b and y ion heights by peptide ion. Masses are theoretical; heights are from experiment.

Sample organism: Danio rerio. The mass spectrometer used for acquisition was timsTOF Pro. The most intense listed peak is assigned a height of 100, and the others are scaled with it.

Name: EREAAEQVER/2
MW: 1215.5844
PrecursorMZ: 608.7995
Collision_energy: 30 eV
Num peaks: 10
531.289 22 y4
557.268 100 b5
660.331 27 y5
686.310 60 b6
731.368 60 y6
802.405 67 y7
814.369 45 b7
913.437 50 b8
931.448 22 y8
1042.480 75 b9

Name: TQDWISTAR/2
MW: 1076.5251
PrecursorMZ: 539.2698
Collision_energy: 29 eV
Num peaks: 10
230.114 32 b2
246.156 6 y2
345.140 47 b3
347.204 21 y3
434.236 65 y4
531.220 21 b4
547.320 64 y5
644.304 12 b5
733.399 44 y6
848.426 100 y7

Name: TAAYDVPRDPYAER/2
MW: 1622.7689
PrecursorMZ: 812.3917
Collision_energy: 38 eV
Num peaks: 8
244.129 54 b3
407.193 13 b4
522.219 100 b5
538.262 57 y4
621.288 30 b6
635.315 51 y5
874.442 48 b8
989.469 93 b9

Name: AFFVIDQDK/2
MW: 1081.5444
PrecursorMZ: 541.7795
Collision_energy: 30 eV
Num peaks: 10
219.113 31 b2
262.140 34 y2
366.181 29 b3
390.198 36 y3
505.225 90 y4
618.309 100 y5
717.378 22 y6
821.419 16 b7
864.446 34 y7
1011.515 6 y8

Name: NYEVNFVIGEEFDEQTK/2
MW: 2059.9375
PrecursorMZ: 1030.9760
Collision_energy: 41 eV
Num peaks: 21
248.160 75 y2
278.114 57 b2
376.219 51 y3
407.156 100 b3
505.262 15 y4
506.225 54 b4
620.267 14 b5
620.289 88 y5
767.336 40 b6
767.357 77 y6
866.404 32 b7
896.400 80 y7
979.488 14 b8
1025.442 15 y8
1082.464 65 y9
1165.552 42 b10
1195.548 14 y10
1294.595 31 b11
1294.616 14 y11
1441.663 18 b12
1441.685 14 y12

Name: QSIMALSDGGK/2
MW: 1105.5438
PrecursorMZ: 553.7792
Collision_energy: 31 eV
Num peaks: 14
261.156 22 y3
329.182 11 b3
376.183 32 y4
460.222 6 b4
463.215 77 y5
531.260 13 b5
576.299 51 y6
644.344 9 b6
647.336 100 y7
778.376 30 y8
891.460 23 y9
903.424 6 b9
960.445 11 b10
978.492 8 y10

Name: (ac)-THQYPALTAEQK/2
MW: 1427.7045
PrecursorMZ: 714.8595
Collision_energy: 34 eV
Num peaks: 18
275.171 12 y2
281.124 16 b2
404.214 10 y3
409.183 100 b3
475.251 22 y4
572.246 92 b4
576.299 24 y5
669.299 7 b5
689.383 22 y6
740.336 18 b6
760.420 6 y7
853.420 11 b7
857.473 36 y8
954.468 3 b8
1020.536 15 y9
1025.505 11 b9
1148.595 10 y10
1154.548 3 b10

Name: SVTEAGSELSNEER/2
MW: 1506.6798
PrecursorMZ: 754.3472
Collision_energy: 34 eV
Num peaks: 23
187.108 4 b2
288.155 29 b3
304.162 13 y2
417.198 45 b4
433.204 13 y3
488.235 33 b5
545.257 15 b6
547.247 42 y4
632.289 12 b7
634.279 100 y5
747.363 66 y6
761.331 15 b8
874.415 14 b9
876.406 45 y7
961.447 4 b10
963.438 69 y8
1020.459 91 y9
1075.490 1 b11
1091.496 22 y10
1204.533 7 b12
1220.539 17 y11
1321.587 10 y12
1333.575 2 b13

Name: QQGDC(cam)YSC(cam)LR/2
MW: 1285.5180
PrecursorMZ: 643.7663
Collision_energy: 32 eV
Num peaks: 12
257.124 90 b2
288.203 13 y2
429.173 84 b4
448.234 59 y3
535.266 84 y4
589.203 39 b5
698.329 100 y5
839.299 33 b7
858.360 86 y6
973.387 49 y7
1030.408 64 y8
1158.467 50 y9

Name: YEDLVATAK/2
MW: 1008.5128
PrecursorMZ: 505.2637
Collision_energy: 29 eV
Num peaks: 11
218.150 26 y2
293.113 38 b2
319.198 75 y3
390.235 59 y4
408.140 100 b3
489.303 66 y5
521.224 27 b4
602.387 44 y6
717.414 98 y7
792.377 7 b7
846.457 56 y8

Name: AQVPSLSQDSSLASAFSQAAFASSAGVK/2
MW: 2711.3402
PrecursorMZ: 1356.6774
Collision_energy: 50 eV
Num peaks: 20
200.103 85 b2
299.171 39 b3
303.203 67 y3
374.240 100 y4
461.272 83 y5
483.256 17 b5
548.304 72 y6
596.340 67 b6
619.341 39 y7
683.372 57 b7
766.409 33 y8
811.431 46 b8
837.446 59 y9
908.484 57 y10
926.458 78 b9
1013.490 43 b10
1036.542 48 y11
1123.574 67 y12
1213.606 37 b12
1341.680 20 y14

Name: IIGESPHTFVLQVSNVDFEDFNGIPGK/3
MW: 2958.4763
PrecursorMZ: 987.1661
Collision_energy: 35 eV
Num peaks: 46
204.134 64 y2
301.187 100 y3
413.239 72 b4
414.271 72 y4
471.293 62 y5
491.753 68 b9²⁺
500.271 49 b5
541.287 32 b10²⁺
562.275 49 y10²⁺
585.336 63 y6
661.859 91 b12²⁺
669.322 14 y12²⁺
711.393 47 b13²⁺
726.344 49 y13²⁺
732.404 58 y7
754.909 36 b14²⁺
811.930 93 b15²⁺
819.394 40 y15²⁺
835.431 12 b8
847.431 36 y8
861.465 75 b16²⁺
883.423 63 y16²⁺
918.978 54 b17²⁺
976.473 14 y9
982.499 73 b9
989.499 47 y18²⁺
992.512 41 b18²⁺
1057.034 54 b19²⁺
1081.568 30 b10
1113.557 14 y20²⁺
1114.547 64 b20²⁺
1123.542 80 y10
1188.081 52 b21²⁺
1194.652 14 b11
1238.569 91 y11
1245.103 11 b22²⁺
1273.614 31 b23²⁺
1274.129 22 y23²⁺
1322.710 15 b12
1330.156 48 b24²⁺
1337.637 44 y12
1338.651 26 y24²⁺
1378.682 33 b25²⁺
1421.779 28 b13
1538.712 26 y14
1622.854 49 b15